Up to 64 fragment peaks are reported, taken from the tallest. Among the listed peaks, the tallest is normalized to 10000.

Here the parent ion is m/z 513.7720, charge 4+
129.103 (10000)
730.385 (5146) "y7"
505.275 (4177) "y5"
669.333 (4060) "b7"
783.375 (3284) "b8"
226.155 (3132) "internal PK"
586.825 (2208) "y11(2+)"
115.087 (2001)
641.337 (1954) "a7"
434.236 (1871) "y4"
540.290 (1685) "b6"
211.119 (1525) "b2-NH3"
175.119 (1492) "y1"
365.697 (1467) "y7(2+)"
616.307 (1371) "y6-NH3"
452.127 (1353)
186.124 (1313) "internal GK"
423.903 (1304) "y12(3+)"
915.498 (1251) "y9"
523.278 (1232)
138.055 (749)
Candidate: ARAPSGENPKEGKPQAGTTR
Probability: 0.90
Monoisotopic mass: 2051.0508 Da | Precursor mass error: +3.9 ppm | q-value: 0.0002

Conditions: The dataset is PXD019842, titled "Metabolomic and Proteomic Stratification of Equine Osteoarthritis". Source species: Equus caballus. The sample: material: synovial fluid; extract: native (no depletion). For digestion, trypsin was used. Run on Q Exactive.